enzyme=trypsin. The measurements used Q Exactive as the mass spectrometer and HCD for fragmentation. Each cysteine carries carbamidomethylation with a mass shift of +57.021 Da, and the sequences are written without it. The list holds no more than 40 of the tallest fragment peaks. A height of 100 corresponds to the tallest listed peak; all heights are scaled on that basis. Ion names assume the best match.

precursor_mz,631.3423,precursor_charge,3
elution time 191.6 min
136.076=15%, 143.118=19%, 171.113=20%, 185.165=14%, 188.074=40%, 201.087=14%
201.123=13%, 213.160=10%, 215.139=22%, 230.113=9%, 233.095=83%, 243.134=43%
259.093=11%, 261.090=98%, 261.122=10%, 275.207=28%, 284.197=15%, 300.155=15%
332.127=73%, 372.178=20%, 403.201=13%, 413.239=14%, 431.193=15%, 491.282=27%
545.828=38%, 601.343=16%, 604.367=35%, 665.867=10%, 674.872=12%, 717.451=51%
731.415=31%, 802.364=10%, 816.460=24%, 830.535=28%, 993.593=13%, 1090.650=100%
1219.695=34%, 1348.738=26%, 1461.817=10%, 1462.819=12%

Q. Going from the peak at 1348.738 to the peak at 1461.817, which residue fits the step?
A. Observed 113.079, residue mass 113.084, matched to leucine or isoleucine (L/I).

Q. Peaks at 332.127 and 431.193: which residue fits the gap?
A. For a gap of 99.066, the match is valine (V), with residue mass 99.068.

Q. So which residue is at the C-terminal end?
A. Lysine (K)

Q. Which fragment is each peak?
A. 1090.650 is y9, 261.090 is b2, 233.095 is a2, 332.127 is b3, 717.451 is y6, 243.134 is int(LE), 545.828 is y9²⁺, 604.367 is y5, 1219.695 is y10, 731.415 is y12²⁺, 275.207 is y2, 830.535 is y7, 491.282 is y4, 1348.738 is y11, 816.460 is y14²⁺, 215.139 is int(LT), 171.113 is int(AV), 372.178 is int(LEE), 143.118 is int(AV-CO), 601.343 is y10-H2O²⁺, 136.076 is Y immonium, 284.197 is int(AVL), 300.155 is int(EAV), 431.193 is b4, 185.165 is int(VL-CO), 413.239 is int(EAVL), 201.087 is int(EA), 403.201 is a4, 993.593 is y8, 1462.819 is y12 13C, 674.872 is y11²⁺, 259.093 is int(EE), 213.160 is int(VL), 1461.817 is y12, 802.364 is b7, 261.122 is int(PY), 665.867 is y11-H2O²⁺

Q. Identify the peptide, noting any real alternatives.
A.
1. MEAVLEEPYILLTDKK, 0.99

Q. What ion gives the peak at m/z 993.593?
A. The peak at m/z 993.593 is y8: the last 8 residues (YILLTDKK), charge 1+.